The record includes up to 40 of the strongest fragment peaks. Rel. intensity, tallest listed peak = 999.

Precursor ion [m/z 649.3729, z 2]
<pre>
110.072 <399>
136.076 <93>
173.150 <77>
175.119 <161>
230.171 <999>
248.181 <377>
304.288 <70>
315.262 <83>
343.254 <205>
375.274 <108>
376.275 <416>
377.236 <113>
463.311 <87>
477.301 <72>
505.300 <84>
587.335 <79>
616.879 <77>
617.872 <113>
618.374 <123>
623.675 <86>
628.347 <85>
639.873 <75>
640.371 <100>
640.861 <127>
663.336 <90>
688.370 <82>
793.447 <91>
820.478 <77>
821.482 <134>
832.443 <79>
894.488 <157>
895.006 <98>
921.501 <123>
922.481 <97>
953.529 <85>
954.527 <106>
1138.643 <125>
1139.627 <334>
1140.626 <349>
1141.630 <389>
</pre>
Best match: (tmt)-FQSC(cam)GIK(tmt)
Confidence in the match: probable, 90%
Formula: C52[13C]8H98N12[15N]2O15S
Precursor error: +3.6 ppm
Cleavages seen: 3 of 6
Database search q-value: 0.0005
Source protein: Hepatocyte growth factor-like protein (Mst1, F7FMS0)
Position in protein: 178-184
Organism: Rattus norvegicus
Measured neutral mass: 1296.731 Da
Order not fixed by the main ion series: S3-I6
Fragment ions: {"whole tag": 230.171, "y(1)": 376.275, "b(1)": 377.236, "a(2)": 477.301, "b(2)": 505.300, "precursor-H2O++": 640.371, "precursor-NH3++": 640.861, "y(5)": 793.447, "y(6)": 921.501, "b(6)": 922.481}

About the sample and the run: Sample origin: Rattus norvegicus. Sample conditions: material: adenohypophysis; multiplexed conditions: negative control and GnRH (gonadorelin) treated. Enzyme: trypsin. Recorded with HCD fragmentation (instrument: Q Exactive HF).